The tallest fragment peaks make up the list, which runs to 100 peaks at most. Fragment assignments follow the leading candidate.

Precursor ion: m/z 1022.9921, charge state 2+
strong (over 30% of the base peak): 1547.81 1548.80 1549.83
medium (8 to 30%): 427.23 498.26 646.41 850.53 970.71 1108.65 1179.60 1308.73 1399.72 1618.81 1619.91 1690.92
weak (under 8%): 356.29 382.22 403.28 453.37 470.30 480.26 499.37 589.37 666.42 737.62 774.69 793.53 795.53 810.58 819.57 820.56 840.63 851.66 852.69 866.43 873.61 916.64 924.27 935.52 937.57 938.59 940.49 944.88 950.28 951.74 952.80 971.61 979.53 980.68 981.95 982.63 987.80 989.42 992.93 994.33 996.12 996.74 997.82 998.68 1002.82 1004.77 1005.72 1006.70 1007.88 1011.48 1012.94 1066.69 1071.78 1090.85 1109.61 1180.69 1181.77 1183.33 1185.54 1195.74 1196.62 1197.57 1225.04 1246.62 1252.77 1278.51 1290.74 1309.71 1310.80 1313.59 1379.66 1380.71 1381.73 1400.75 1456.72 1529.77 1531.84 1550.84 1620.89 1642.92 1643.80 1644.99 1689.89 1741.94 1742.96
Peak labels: 356.29 is b5; 403.28 is y3; 427.23 is b6; 470.30 is a7; 480.26 is b7-H2O; 498.26 is b7; 499.37 is b7+i; 589.37 is y4; 646.41 is y5; 666.42 is b9; 793.53 is y6; 850.53 is y7; 851.66 is y7+i; 866.43 is b11; 937.57 is b12; 979.53 is y8; 980.68 is y8+i; 1066.69 is b13; 1108.65 is y9; 1109.61 is y9+i; 1179.60 is y10; 1180.69 is y10+i; 1195.74 is b14; 1196.62 is b14+i; 1252.77 is b15; 1290.74 is y11-H2O; 1308.73 is y11; 1309.71 is y11+i; 1379.66 is y12; 1380.71 is y12+i; 1399.72 is b16; 1400.75 is b16+i; 1456.72 is b17; 1529.77 is y14-H2O; 1547.81 is y14; 1548.80 is y14+i; 1618.81 is y15; 1619.91 is y15+i; 1642.92 is b18; 1689.89 is y16; 1741.94 is b19
Putative IDs: {"AAAAAAAPAAEAEEGFGWVER": "secure"}
Modified residues: none | Calculated mass: 2043.9650 Da | Precursor error: +2.3 ppm | Intensity explained: 61% | Source protein: Small ribosomal subunit protein uS2 (LinJ36.5570, A4IDS4) | Position in protein: 218-238 | Species: Leishmania infantum | Neutral mass: 2043.970 Da | Order taken from the database: P8-A9, E20-R21

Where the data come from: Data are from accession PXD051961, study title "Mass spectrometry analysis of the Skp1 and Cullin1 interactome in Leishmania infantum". Origin (species): Leishmania infantum. Promastigote NP-40 lysates (20 mg protein) immunoprecipitated with anti-myc beads, on-bead trypsin digestion, C18 StageTip desalting; EASY-nLC PicoFrit C18 65 min gradient, Orbitrap Velos DDA top20 CID; Proteome Discoverer/Sequest. Recorded for this sample: material: promastigote cells; genotype: 3xmyc-mCherry::CUL1 tagged; treatment: anti-myc pull-down, bait CUL1; extract: anti-myc immunoprecipitate, on-bead tryptic digest. Peptides were produced with trypsin as the protease. The fragmentation method was CID, and the measurements were made on LTQ Orbitrap Velos. Fragment tolerance: 0.5 m/z.